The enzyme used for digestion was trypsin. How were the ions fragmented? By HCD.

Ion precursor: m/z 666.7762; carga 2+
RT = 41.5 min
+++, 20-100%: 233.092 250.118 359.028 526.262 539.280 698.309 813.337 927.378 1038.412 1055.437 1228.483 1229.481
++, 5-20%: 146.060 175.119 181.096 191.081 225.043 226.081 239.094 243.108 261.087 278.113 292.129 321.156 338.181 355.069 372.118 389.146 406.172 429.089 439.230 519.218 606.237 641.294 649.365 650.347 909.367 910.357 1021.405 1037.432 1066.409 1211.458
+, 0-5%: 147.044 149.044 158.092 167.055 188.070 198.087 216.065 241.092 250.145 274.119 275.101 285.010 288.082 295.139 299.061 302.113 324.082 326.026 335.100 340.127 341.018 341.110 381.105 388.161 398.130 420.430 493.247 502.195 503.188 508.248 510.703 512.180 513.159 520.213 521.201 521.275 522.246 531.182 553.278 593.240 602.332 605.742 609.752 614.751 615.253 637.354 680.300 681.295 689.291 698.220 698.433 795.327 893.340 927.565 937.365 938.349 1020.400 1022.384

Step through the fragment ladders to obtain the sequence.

From precursor m/z 666.7762 and charge 2+, the neutral mass comes to 1331.538 Da.

y ions in order from the C-terminus, measured from water plus a proton (19.018):
y1 175.119: +156.101 = R
y2 338.181: +163.062 = Y
y3 439.230: +101.049 = T
y4 526.262: +87.032 = S
y5 641.294: +115.032 = D
y6 698.309: +57.015 = G
y7 813.337: +115.028 = D
y8 927.378: +114.041 = N
y9 1055.437: +128.059 = Q
Last y -> MH+ (whole peptide): 277.11 = a gap consistent with N + Y

The b series goes from the N-terminus, and its starting value is a proton (1.007):
b2 278.113: +277.106 = a gap consistent with N + Y
b3 406.172: +128.059 = Q
b4 520.213: +114.041 = N

What the steps support is [277.106]QNDGDSTYR; they leave the rest open.

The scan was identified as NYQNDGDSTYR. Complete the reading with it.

NY accounts for the 277.106 gap (calc. 277.106).
The peptide's calculated mass is 1331.538 Da.

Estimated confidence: 99%
What each peak is: y1-NH3 158.092, y1 175.119, int(QN) 243.108, a2 250.118, b2-NH3 261.087, b2 278.113, int(DGD) 288.082, int(YQ) 292.129, y2-NH3 321.156, y2 338.181, b3-H2O 388.161, b3-NH3 389.146, b3 406.172, y3 439.230, b4-NH3 503.188, y4-H2O 508.248, y9-H2O++ 519.218, b4 520.213, int(YQND) 521.201, y4 526.262, y10++ 609.752, y5 641.294, y6-H2O 680.300, y6 698.309, y7-H2O 795.327, y7 813.337, y8-H2O 909.367, y8-NH3 910.357, y8 927.378, y9-H2O 1037.432, y9-NH3 1038.412, y9 1055.437